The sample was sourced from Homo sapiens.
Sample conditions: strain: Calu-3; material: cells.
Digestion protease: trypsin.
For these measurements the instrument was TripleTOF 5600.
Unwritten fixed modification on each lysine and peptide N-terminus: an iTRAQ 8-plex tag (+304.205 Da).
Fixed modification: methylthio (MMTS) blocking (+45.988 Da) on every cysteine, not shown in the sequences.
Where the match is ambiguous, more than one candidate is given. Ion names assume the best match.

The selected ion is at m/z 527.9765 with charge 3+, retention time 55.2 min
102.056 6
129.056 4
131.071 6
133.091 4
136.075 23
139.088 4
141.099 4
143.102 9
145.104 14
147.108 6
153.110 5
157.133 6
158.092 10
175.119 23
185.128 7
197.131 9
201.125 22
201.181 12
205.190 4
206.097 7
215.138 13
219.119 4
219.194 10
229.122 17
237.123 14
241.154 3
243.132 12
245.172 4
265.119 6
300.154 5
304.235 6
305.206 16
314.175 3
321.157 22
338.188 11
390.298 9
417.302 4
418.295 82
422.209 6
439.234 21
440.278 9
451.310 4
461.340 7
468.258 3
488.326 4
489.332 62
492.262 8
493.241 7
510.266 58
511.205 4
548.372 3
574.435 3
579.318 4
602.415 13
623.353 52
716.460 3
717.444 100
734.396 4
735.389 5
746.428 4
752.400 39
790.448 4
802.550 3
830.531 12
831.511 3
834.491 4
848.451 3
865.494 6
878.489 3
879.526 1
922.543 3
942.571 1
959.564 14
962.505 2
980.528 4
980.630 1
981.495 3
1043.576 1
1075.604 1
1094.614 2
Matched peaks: 717.444 is b4; 418.295 is b1; 489.332 is b2; 510.266 is y4; 623.353 is y5; 752.400 is y6; 175.119 is y1; 136.075 is immonium Y; 321.157 is y2-NH3; 439.234 is y3; 237.123 is TY-CO internal; 959.564 is b6; 602.415 is b3; 215.138 is IE-CO internal; 830.531 is b5; 243.132 is IE internal; 338.188 is y2; 158.092 is y1-NH3; 390.298 is a1; 492.262 is y4-H2O; 493.241 is y4-NH3; 185.128 is AL internal; 461.340 is a2; 265.119 is TY internal; 865.494 is y7; 157.133 is AL-CO internal; 422.209 is y3-NH3; 102.056 is immonium E; 300.154 is ALD internal; 734.396 is y6-H2O; 848.451 is y7-NH3; 962.505 is y8-H2O
Ranked matches:
1. LALDIEIATYR (50%)
2. LALDLEIATYR (50%)
Mass alone cannot separate the I and L versions.